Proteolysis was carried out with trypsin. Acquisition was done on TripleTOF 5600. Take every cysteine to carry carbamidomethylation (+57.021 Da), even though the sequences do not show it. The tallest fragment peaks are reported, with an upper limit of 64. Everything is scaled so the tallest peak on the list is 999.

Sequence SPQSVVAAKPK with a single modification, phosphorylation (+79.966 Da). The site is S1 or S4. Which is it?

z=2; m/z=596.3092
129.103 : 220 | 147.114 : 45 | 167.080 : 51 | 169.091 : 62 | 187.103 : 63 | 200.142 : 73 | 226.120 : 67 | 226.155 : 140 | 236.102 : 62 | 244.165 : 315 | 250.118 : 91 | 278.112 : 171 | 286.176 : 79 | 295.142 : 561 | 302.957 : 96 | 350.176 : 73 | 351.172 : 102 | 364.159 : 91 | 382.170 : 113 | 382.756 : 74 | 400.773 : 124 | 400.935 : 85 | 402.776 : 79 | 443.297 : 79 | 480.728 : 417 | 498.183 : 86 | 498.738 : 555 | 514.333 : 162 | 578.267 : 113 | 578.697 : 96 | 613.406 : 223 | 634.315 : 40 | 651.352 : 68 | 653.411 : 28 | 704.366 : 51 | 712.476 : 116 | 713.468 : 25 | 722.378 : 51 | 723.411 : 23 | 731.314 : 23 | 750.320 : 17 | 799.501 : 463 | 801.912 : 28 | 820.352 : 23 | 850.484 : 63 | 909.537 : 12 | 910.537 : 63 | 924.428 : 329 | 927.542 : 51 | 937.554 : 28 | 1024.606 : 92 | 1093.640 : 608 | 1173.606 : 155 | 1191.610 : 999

The residue carrying it is S1: S(ph)PQSVVAAKPK. The assignment to S1 agrees with y8 at 799.501 and y10 at 1024.606, while the assignment to S4 does not.

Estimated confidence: secure
Matched peaks:
129.103 → y1-H2O
147.114 → y1
167.080 → b2-H3PO4
226.155 → y2-H2O
244.165 → y2
286.176 → internal SVV
295.142 → b3-H3PO4
382.170 → b4-H3PO4
443.297 → y4
514.333 → y5
613.406 → y6
651.352 → b7-H3PO4
712.476 → y7
722.378 → b8-H3PO4
731.314 → b7-H2O
799.501 → y8
820.352 → b8
850.484 → b9-H3PO4
909.537 → y9-H2O
910.537 → y9-NH3
1024.606 → y10
1191.610 → precursor